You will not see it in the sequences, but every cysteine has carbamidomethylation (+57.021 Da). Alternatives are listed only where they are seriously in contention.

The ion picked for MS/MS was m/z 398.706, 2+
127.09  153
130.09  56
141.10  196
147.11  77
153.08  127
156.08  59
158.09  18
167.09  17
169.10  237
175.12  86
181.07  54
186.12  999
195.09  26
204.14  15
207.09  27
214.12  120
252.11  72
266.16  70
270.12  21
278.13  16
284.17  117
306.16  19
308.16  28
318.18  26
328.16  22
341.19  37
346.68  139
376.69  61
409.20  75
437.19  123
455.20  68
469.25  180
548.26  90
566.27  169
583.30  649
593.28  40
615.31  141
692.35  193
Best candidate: NVNAGGHK (confidence 0.99)
PTMs: none | Formula: C32H53N13O11 | Calculated mass: 795.3987 Da | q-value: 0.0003 | Source protein: Non-selective voltage-gated ion channel VDAC1 (VDAC1, P21796) | Position in protein: 267-274 | Precursor neutral mass: 795.397 Da
Fragment assignments: {"130.09": "y1-NH3", "147.11": "y1", "167.09": "internal GH-CO", "186.12": "a2", "195.09": "internal GH", "214.12": "b2", "252.11": "internal GGH", "266.16": "y2-H2O", "284.17": "y2", "328.16": "b3", "341.19": "y3", "469.25": "y5", "566.27": "y6-NH3", "583.30": "y6"}

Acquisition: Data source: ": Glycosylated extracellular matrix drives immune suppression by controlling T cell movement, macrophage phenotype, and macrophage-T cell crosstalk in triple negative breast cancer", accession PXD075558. The sample material stems from Homo sapiens. The proteins were cleaved with trypsin. The instrument used was Q Exactive.